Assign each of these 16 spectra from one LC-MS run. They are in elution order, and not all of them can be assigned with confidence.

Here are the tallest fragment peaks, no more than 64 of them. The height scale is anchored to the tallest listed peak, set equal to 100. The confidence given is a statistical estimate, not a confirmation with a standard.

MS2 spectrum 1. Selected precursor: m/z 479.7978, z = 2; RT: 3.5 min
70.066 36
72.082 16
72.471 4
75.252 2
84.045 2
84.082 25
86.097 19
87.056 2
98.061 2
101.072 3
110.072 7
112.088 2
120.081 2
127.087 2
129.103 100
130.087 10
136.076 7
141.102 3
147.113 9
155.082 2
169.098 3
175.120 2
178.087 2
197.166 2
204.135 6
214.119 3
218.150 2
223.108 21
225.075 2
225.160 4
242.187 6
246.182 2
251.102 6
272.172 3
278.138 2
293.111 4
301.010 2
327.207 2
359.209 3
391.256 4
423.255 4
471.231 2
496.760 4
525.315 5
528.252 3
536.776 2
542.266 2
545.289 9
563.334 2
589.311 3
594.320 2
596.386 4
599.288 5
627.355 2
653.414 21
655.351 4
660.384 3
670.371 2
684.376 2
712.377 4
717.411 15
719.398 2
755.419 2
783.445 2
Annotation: y1 at 147.113, y4 at 563.334, y5 at 660.384, y6 at 717.411, y6++ at 359.209, y7++ at 423.255, b2 at 242.187, y1-H2O at 129.103, y1-NH3 at 130.087, y5-CH4SO at 596.386, y6-CH4SO at 653.414, y6-CH4SO++ at 327.207, y7-CH4SO++ at 391.256, b2-NH3 at 225.160, imm P at 70.066, imm K-NH3 at 84.082, imm L/I at 86.097, imm R-NH3 at 112.088
Best candidate: LKGPLM[Oxidation]RK
Match confidence: very high, 99%
Precursor mass error: +1.8 ppm
Bonds covered: 5 of 7
Neutral mass: 957.581 Da

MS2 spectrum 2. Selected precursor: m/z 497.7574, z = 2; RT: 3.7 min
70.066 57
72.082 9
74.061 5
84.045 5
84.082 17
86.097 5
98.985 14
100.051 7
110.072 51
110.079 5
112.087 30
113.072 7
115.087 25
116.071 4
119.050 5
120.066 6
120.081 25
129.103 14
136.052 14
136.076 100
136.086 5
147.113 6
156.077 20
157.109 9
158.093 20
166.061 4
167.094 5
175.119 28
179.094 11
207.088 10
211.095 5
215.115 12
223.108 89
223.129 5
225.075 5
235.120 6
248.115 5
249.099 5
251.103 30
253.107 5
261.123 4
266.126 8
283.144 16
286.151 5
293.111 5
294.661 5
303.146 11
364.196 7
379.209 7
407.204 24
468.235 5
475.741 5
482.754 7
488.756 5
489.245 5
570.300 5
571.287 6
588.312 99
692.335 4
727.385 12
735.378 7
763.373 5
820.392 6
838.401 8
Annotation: y1 at 175.119, y6 at 588.312, y6++ at 294.661, b2 at 251.103, b3 at 407.204, b6 at 692.335, b7 at 763.373, b8 at 820.392, y1-H2O at 157.109, y1-NH3 at 158.093, y2-NH3 at 215.115, y3-NH3 at 286.151, y6-H2O at 570.300, y6-NH3 at 571.287, y7-NH3 at 727.385, y7-NH3++ at 364.196, a2 at 223.108, a3 at 379.209, a7 at 735.378, p-H2O++ at 488.756, p-NH3++ at 489.245, imm P at 70.066, imm T at 74.061, imm R-NH3 at 112.087, imm Y at 136.076
Best candidate: SYRPTSAGR
Match confidence: very high, 99%
Precursor mass error: +1.1 ppm
Bonds covered: 5 of 8
Protein match: Large ribosomal subunit protein uL2 (rplB, A0A0K2GAK5)
Protein positions: 5-13
Neutral mass: 993.500 Da

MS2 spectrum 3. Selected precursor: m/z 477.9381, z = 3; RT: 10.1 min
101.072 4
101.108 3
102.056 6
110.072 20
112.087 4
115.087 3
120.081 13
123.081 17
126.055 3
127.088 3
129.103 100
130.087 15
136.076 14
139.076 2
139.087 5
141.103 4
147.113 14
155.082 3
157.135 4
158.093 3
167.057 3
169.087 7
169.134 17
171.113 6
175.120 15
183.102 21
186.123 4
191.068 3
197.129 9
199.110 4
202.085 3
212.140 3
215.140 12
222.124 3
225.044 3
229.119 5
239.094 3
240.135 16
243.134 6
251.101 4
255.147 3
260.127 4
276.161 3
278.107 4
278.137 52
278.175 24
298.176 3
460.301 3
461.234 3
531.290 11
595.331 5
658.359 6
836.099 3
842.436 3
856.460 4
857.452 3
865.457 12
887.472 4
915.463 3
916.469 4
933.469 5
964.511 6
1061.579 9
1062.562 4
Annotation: y1 at 147.113, y5 at 461.234, y8 at 865.457, y9 at 964.511, y10 at 1061.579, y10++ at 531.290, y11++ at 595.331, b2 at 243.134, y1-H2O at 129.103, y1-NH3 at 130.087, a2 at 215.140, imm K at 101.108, imm E at 102.056, imm R-NH3 at 112.087, imm F at 120.081
Best candidate: LEKPVTFRGGAEK
Match confidence: very high, 99%
Precursor mass error: +3.0 ppm
Bonds covered: 6 of 12
Protein match: Rhamnogalacturonan lyase domain-containing protein (NITMOv2_3655, A0A0K2GHF5)
Protein positions: 174-186
Neutral mass: 1430.792 Da

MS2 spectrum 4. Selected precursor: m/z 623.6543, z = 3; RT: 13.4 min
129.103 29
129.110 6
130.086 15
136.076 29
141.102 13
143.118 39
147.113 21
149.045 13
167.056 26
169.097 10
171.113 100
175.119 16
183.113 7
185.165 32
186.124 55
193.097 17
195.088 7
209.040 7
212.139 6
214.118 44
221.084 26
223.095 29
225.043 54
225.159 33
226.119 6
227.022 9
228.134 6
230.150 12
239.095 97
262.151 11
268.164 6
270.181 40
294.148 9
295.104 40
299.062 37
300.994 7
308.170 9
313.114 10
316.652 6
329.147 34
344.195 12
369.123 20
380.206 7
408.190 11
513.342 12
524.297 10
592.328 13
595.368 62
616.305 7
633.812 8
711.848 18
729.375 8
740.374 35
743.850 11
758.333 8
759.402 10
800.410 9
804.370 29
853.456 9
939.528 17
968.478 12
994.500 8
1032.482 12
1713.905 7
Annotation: y1 at 147.113, y2 at 294.148, y3 at 408.190, y6 at 729.375, y7 at 800.410, y9 at 994.500, y12++ at 633.812, y14++ at 743.850, b2 at 171.113, b3 at 270.181, y1-H2O at 129.103, y1-NH3 at 130.086, y2-CH4SO at 230.150, y3-CH4SO at 344.195, y14-CH4SO++ at 711.848, a2 at 143.118, imm Y at 136.076
Best candidate: VAVIGYGSQGHAHALNM[Oxidation]K
Match confidence: very high, 99%
Precursor mass error: +2.5 ppm
Bonds covered: 10 of 17
Protein match: Ketol-acid reductoisomerase (NADP(+)) (ilvC, A0A0K2G8M2)
Protein positions: 19-36
Neutral mass: 1867.941 Da

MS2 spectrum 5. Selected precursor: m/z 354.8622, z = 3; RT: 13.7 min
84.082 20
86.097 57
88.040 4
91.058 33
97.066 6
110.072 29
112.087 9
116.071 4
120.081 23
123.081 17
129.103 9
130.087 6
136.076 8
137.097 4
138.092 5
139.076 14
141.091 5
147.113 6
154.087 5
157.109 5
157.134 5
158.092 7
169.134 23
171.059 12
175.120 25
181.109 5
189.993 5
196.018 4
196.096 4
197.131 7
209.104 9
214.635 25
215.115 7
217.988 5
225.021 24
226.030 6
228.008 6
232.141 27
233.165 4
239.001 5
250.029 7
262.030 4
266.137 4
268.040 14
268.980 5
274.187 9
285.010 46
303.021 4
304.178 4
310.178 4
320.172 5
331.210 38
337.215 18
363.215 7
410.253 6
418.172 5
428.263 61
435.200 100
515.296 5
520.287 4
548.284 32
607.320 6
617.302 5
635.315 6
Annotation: y1 at 175.120, y2 at 232.141, y3 at 331.210, y4 at 428.263, y4++ at 214.635, y5 at 515.296, b2 at 320.172, b3 at 435.200, b4 at 548.284, b5 at 635.315, y1-H2O at 157.109, y1-NH3 at 158.092, y2-NH3 at 215.115, y4-H2O at 410.253, b3-NH3 at 418.172, b5-H2O at 617.302, a4 at 520.287, a5 at 607.320, internal PV-CO at 169.134, internal PV at 197.131, imm L/I at 86.097, imm D at 88.040, imm R-NH3 at 112.087, imm Y at 136.076
Best candidate: RYDLSPVGR
Match confidence: very high, 99%
Precursor mass error: +2.8 ppm
Bonds covered: 7 of 8
Protein match: DNA-directed RNA polymerase subunit beta (rpoB, A0A0K2GAJ6)
Protein positions: 401-409
Neutral mass: 1061.565 Da

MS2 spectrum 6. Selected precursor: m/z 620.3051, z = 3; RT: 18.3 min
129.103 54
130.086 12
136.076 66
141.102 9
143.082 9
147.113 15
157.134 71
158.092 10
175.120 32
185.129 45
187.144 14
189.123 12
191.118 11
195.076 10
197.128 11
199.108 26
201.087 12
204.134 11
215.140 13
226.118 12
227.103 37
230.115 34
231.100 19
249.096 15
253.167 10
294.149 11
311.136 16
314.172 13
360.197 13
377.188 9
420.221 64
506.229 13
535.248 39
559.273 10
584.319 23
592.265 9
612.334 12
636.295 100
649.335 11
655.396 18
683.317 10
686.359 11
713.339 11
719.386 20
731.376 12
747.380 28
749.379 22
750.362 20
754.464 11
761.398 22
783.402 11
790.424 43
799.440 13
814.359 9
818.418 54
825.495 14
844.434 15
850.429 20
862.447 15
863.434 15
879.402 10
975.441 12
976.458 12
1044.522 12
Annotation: y1 at 175.120, y4 at 420.221, y5 at 535.248, y6 at 636.295, y7 at 749.379, y8 at 850.429, b2 at 230.115, b6 at 761.398, b7 at 862.447, y1-NH3 at 158.092, y7-H2O at 731.376, b7-H2O at 844.434
Best candidate: TQVRFETM[Oxidation]TLTDSTGR
Match confidence: very high, 99%
Precursor mass error: +2.4 ppm
Bonds covered: 9 of 15
Protein match: Uncharacterized protein (NITMOv2_3176, A0A0K2GF38)
Protein positions: 327-342
Neutral mass: 1857.893 Da
Probably mixed in: LREQGYAPEM[Oxidation]IEMM[Oxidation]K, charge 3, m/z 619.96; its peaks: y1 at 147.113, y2 at 294.149, b5 at 584.319, b6 at 747.380, y6 at 814.359, b7 at 818.418

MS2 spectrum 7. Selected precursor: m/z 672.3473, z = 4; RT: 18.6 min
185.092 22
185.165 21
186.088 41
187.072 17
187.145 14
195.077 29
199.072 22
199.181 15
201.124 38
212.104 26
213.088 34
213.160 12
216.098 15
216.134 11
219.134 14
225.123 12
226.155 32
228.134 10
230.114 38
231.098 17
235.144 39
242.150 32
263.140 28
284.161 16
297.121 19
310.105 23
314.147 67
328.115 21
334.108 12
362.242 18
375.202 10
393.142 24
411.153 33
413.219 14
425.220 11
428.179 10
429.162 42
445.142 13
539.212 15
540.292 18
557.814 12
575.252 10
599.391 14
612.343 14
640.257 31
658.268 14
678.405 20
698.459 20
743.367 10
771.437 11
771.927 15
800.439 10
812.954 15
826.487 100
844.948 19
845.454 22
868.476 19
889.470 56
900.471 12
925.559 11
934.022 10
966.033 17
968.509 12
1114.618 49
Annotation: y3 at 362.242, y8 at 889.470, y10 at 1114.618, y10++ at 557.814, y12++ at 678.405, y14++ at 771.437, y15++ at 844.948, b2 at 199.072, b3 at 328.115, b4 at 429.162, b6 at 658.268, y15-CH4SO++ at 812.954, y16-NH3++ at 900.471, b3-H2O at 310.105, b4-H2O at 411.153, b5-H2O at 539.212, b6-H2O at 640.257, internal M[Oxidation]AD at 334.108, y15++ 13C at 845.454
Best candidate: [Gln->pyro-Glu]-QSETQTVLQM[Oxidation]ADLKPKPATEESKK
Match confidence: high, 90%
Precursor mass error: +2.6 ppm
Bonds covered: 10 of 23
Protein match: Putative Nitrite oxidoreductase, cytochrome c containing membrane subunit (NITMOv2_3640, A0A0K2GHE3)
Protein positions: 166-189
Neutral mass: 2685.360 Da

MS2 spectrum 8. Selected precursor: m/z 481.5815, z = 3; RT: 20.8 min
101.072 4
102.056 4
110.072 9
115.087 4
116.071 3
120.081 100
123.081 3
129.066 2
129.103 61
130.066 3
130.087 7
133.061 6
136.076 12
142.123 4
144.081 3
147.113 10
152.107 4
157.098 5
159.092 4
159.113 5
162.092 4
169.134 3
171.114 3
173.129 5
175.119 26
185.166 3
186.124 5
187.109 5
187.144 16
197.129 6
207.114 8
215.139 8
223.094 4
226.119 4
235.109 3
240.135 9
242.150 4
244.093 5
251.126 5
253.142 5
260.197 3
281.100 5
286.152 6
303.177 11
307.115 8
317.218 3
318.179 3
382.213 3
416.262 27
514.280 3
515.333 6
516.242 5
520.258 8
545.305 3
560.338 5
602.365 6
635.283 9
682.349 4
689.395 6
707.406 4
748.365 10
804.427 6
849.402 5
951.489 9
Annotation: y1 at 175.119, y2 at 303.177, y3 at 416.262, y4 at 515.333, y5 at 602.365, y6 at 689.395, y7 at 804.427, y8 at 951.489, b2 at 235.109, y2-NH3 at 286.152, a2 at 207.114, imm Q at 101.072, imm E at 102.056, imm F at 120.081
Best candidate: FSEKFDSSVLQR
Match confidence: very high, 99%
Precursor mass error: +1.7 ppm
Bonds covered: 9 of 11
Protein match: Argininosuccinate lyase (argH, A0A0K2G7A4)
Protein positions: 425-436
Neutral mass: 1441.723 Da

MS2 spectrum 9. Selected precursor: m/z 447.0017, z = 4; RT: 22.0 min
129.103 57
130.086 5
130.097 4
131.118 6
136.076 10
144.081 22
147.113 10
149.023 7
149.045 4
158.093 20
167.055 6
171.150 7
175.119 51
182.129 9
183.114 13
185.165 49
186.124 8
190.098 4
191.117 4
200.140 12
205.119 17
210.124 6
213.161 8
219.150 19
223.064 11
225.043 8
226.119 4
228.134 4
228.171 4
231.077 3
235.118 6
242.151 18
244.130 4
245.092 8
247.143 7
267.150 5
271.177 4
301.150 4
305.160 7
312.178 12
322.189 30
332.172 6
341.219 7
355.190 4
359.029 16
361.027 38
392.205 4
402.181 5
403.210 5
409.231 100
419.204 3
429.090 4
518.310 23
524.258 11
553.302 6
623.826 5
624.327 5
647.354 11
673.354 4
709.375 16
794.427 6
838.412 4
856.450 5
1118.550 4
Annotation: y1 at 175.119, y2 at 312.178, y3 at 409.231, y3++ at 205.119, y4 at 524.258, y6 at 709.375, y6++ at 355.190, y7 at 856.450, y9 at 1118.550, y10++ at 623.826, y11++ at 673.354, b2 at 213.161, b3 at 341.219, y1-NH3 at 158.093, y3-NH3 at 392.205, a2 at 185.165, internal GK at 186.124, internal QV-CO at 200.140, internal QV at 228.134, internal VK at 228.171, internal PH at 235.118, internal IQ at 242.151, internal KD at 244.130, internal GKD at 301.150, y10++ 13C at 624.327
Best candidate: VIQVVKDFFGKDPHR
Match confidence: very high, 99%
Precursor mass error: +2.4 ppm
Bonds covered: 11 of 14
Protein match: Chaperone protein DnaK (dnaK, A0A0K2GDF1)
Protein positions: 344-358
Neutral mass: 1783.978 Da

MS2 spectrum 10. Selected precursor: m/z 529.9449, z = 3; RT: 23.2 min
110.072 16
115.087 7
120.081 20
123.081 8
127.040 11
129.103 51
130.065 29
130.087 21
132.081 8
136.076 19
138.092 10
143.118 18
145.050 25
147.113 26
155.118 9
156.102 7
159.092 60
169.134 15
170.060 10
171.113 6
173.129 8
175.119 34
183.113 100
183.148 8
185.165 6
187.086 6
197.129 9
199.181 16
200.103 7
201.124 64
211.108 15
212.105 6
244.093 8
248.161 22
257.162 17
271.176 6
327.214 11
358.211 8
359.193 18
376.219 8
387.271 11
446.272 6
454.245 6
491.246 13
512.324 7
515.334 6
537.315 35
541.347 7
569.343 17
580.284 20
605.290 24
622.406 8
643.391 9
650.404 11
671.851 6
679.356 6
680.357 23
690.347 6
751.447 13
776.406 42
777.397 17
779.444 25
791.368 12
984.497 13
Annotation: y1 at 147.113, y2 at 248.161, y3 at 376.219, y4 at 491.246, y5 at 605.290, y6 at 791.368, y11++ at 680.357, y1-H2O at 129.103, y1-NH3 at 130.087, y3-H2O at 358.211, y3-NH3 at 359.193, b2-H2O at 211.108, b5-H2O at 537.315, b6-H2O at 650.404, b7-H2O at 779.444, a2 at 201.124, internal GLR at 327.214, internal LRLE at 512.324, imm W at 159.092
Best candidate: EVGLRLEWNDQTK
Match confidence: very high, 99%
Precursor mass error: +4.8 ppm
Bonds covered: 7 of 12
Protein match: Putative Nitrite oxidoreductase, membrane subunit (NITMOv2_3624, A0A0K2GGE5)
Protein positions: 97-109
Neutral mass: 1586.813 Da

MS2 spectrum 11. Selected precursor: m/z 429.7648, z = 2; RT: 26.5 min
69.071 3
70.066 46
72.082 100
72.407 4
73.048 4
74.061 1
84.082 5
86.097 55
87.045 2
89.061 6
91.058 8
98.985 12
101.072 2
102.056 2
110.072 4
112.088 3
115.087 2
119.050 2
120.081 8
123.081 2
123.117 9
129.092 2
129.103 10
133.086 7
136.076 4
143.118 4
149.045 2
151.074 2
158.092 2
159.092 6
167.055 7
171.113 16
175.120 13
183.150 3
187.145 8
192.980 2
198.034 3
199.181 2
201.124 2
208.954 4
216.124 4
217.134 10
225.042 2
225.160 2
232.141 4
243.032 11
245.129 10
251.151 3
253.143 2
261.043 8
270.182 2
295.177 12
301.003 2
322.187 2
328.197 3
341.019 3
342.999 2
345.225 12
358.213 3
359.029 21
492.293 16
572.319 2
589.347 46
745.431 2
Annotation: y1 at 175.120, y2 at 232.141, y3 at 345.225, y4 at 492.293, y5 at 589.347, y5++ at 295.177, y7 at 745.431, b2 at 171.113, b3 at 270.182, y1-NH3 at 158.092, y3-NH3 at 328.197, y5-NH3 at 572.319, a2 at 143.118, internal PF-CO at 217.134, internal PF at 245.129, internal PFL at 358.213, imm P at 70.066, imm V at 72.082, imm L/I at 86.097, imm R-NH3 at 112.088, imm F at 120.081
Best candidate: LGVPFLGR
Match confidence: very high, 99%
Precursor mass error: +3.2 ppm
Bonds covered: 7 of 7
Protein match: Iron-sulfur cluster carrier protein (mrp, A0A0K2GD16)
Protein positions: 219-226
Neutral mass: 857.515 Da

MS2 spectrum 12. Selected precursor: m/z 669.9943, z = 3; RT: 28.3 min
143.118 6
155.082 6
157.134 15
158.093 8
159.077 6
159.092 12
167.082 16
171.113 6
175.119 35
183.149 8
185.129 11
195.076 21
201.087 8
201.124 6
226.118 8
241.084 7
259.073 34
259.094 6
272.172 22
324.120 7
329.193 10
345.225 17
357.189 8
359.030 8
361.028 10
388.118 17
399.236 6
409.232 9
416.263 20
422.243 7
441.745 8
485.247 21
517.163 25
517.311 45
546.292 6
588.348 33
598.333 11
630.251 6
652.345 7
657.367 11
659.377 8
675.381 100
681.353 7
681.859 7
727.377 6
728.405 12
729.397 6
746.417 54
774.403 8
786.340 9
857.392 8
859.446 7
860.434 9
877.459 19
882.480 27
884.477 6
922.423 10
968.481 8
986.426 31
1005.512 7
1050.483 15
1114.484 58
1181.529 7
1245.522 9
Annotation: y1 at 175.119, y3 at 345.225, y4 at 416.263, y5 at 517.311, y6 at 588.348, y7 at 675.381, y8 at 746.417, y9 at 877.459, y10 at 1005.512, y13++ at 681.353, y1-NH3 at 158.093, y4-NH3 at 399.236, y7-H2O at 657.367, y7-H2O++ at 329.193, y8-H2O at 728.405, y8-NH3 at 729.397, y9-H2O at 859.446, y9-NH3 at 860.434, b2-NH3 at 259.073, b3-NH3 at 388.118, b4-NH3 at 517.163, b5-NH3 at 630.251, b6-NH3 at 786.340, b7-NH3 at 857.392, b8-NH3 at 986.426, b9-NH3 at 1114.484, b10-NH3 at 1245.522, internal GL-CO at 143.118, internal AS at 159.077, internal GL at 171.113, internal AE at 201.087, internal EE-H2O at 241.084, internal EE at 259.094, internal RAE at 357.189, internal RAEQ at 485.247, y13++ 13C at 681.859
Best candidate: QM[Oxidation]EEIRAEQMASATAGLR
Match confidence: very high, 99%
Precursor mass error: +4.8 ppm
Bonds covered: 10 of 17
Protein match: Peptidoglycan-associated protein (pal, A0A0K2GHI3)
Protein positions: 121-138
Neutral mass: 2006.961 Da

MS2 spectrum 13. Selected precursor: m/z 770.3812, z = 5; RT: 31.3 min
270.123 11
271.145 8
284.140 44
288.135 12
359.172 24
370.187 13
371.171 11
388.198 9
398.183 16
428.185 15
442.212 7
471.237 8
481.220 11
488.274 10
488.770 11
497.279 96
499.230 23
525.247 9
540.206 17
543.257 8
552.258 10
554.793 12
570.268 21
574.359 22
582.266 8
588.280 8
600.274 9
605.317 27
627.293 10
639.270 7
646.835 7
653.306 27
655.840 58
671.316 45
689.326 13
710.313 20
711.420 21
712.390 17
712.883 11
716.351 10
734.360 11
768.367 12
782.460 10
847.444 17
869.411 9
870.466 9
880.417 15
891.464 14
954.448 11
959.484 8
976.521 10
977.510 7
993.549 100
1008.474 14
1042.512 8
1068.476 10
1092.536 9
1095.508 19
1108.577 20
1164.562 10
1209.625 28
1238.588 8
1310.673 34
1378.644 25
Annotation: y5 at 574.359, y6 at 711.420, y7 at 782.460, y9 at 993.549, y9++ at 497.279, y10 at 1108.577, y10++ at 554.793, y11 at 1209.625, y11++ at 605.317, y12 at 1310.673, y12++ at 655.840, y16++ at 891.464, y20++ at 1092.536, y28+++ at 959.484, b6 at 588.280, b7 at 689.326, y9-NH3 at 976.521, y9-H2O++ at 488.274, y9-NH3++ at 488.770, y12-H2O++ at 646.835, b4-H2O at 398.183, b5-H2O at 499.230, b6-H2O at 570.268, b7-H2O at 671.316, b8-H2O at 768.367, b9-H2O at 954.448, internal TW-H2O at 270.123, internal PW at 284.140, internal TW at 288.135, internal WTA at 359.172, internal PWS at 371.171
Best candidate: AGTWTATPWSGAGLAVHTGEDPFNITTDPNAHGKEIK
Match confidence: low, 45%
Close rivals: AGTWTATPWSGAGIAVHTGEDPFNITTDPNAHGKEIK (low, 45%)
I/L variants: identical fragment masses.
Neutral mass: 3846.870 Da

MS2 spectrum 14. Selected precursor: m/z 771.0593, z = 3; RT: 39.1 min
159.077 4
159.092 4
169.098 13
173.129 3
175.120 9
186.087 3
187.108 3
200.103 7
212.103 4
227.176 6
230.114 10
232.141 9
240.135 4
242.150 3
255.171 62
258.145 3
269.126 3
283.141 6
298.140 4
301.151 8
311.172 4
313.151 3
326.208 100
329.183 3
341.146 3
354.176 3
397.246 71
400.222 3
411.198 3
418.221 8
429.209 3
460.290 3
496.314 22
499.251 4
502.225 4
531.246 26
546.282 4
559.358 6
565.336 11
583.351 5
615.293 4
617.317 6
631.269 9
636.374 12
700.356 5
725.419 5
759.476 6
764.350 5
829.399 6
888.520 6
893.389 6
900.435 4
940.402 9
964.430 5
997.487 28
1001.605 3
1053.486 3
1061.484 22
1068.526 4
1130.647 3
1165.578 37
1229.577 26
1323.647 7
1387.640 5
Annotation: y1 at 175.120, y4 at 460.290, y5 at 559.358, y7 at 759.476, y8 at 888.520, y9 at 1001.605, y10 at 1130.647, b4 at 502.225, b5 at 631.269, b8 at 940.402, b9 at 1053.486
Best candidate: RTEDEPPDLQELESIVTALR
Match confidence: high, 90%
Precursor mass error: -6.2 ppm
Bonds covered: 11 of 19
Protein match: Malto-oligosyltrehalose synthase (NITMOv2_3876, A0A0K2GH20)
Protein positions: 197-216
Neutral mass: 2310.156 Da

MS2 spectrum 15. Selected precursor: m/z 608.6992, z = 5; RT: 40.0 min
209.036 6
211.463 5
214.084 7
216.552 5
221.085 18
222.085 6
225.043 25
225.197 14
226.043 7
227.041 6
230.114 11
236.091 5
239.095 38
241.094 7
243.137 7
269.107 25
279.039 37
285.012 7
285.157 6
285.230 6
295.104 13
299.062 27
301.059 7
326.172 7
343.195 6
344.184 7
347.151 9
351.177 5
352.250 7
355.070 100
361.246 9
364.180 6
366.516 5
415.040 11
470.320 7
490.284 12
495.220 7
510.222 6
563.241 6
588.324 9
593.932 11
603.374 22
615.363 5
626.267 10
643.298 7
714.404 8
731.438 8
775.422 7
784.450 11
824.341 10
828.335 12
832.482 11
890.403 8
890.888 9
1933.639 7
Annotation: y3 at 361.246, y4 at 490.284, y5 at 603.374, y6 at 731.438, y7 at 832.482, b2 at 269.107, b5 at 626.267, b7 at 828.335, b15++ at 890.403, b15+++ at 593.932, y6-NH3 at 714.404, b3-H2O at 364.180, internal IET-H2O at 326.172, internal IET at 344.184, internal DEHI at 495.220
Best candidate: HMLEDMAKDVDEHIDWIETQLETIK
Match confidence: high, 90%
Precursor mass error: +7.6 ppm
Bonds covered: 9 of 24
Protein match: Bacterioferritin (bfrB, A0A0K2G8K8)
Protein positions: 118-142
Neutral mass: 3038.460 Da

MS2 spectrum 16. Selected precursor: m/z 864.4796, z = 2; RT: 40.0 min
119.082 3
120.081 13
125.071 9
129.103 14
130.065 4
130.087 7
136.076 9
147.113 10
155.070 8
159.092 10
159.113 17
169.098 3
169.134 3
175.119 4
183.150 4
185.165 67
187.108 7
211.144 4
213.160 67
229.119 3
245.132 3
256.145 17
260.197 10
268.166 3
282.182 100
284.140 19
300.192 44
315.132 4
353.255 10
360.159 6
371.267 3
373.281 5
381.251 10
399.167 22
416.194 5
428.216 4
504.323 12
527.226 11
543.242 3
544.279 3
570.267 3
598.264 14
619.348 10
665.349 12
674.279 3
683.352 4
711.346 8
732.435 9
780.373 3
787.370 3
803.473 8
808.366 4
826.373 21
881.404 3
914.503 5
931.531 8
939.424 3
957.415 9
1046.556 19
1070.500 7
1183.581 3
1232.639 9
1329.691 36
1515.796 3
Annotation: y1 at 147.113, y2 at 260.197, y3 at 373.281, y4 at 504.323, y5 at 619.348, y6 at 732.435, y7 at 803.473, y8 at 931.531, y9 at 1046.556, y10 at 1232.639, y11 at 1329.691, y11++ at 665.349, y13 at 1515.796, b2 at 213.160, b3 at 300.192, y1-H2O at 129.103, y1-NH3 at 130.087, y8-NH3 at 914.503, b3-H2O at 282.182, b4-H2O at 381.251, a2 at 185.165, internal VS-CO at 159.113, internal VS-H2O at 169.098, internal VS at 187.108, internal LD at 229.119, internal ML at 245.132, internal PW-CO at 256.145, internal PW at 284.140, internal DQA at 315.132, internal LDM at 360.159, internal PWD at 399.167, internal DQAL at 428.216, internal PWDQ at 527.226, internal PWDQA at 598.264, internal PWDQAL at 711.346, imm W at 159.092
Best candidate: LVSVPWDQALDMLLK
Match confidence: very high, 99%
Precursor mass error: +6.9 ppm
Bonds covered: 13 of 14
Protein match: Putative Type IV pili biogenesis protein PilQ (NITMOv2_1246, A0A0K2G9X9)
Protein positions: 276-290
Neutral mass: 1726.945 Da

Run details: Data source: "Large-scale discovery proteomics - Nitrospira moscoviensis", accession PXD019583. The sample is from Nitrospira moscoviensis. Recorded for this sample: strain: M-1; genome: NZ_CP011801.1; material: cells; medium: NOB mineral salts medium with nitrite; setting: membrane bioreactor, steady state; extract: membrane protein fraction (DDM solubilised). Digest: trypsin. Instrument used: Q Exactive.